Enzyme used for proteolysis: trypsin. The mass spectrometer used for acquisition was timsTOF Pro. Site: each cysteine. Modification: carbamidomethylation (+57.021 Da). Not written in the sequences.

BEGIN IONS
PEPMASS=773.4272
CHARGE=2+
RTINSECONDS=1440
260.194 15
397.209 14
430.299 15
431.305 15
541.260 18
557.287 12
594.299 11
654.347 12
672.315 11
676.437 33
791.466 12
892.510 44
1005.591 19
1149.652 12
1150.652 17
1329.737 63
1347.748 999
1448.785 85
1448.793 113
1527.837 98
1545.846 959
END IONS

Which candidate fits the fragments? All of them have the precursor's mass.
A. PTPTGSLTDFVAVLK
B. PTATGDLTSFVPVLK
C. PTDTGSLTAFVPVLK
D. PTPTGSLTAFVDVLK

Choose A, PTPTGSLTDFVAVLK. b and y ions matched to peaks: 12 for A, 3 for B, 4 for C and 10 for D.

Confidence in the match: secure, 99%
Marked peaks:
m/z 260.19: y2
m/z 397.21: b4
m/z 430.30: y4
m/z 541.26: b6
m/z 654.35: b7
m/z 676.44: y6
m/z 791.47: y7
m/z 892.51: y8
m/z 1005.59: y9
m/z 1149.65: y11
m/z 1329.74: y13-H2O
m/z 1347.75: y13
m/z 1448.79: y14
m/z 1545.85: p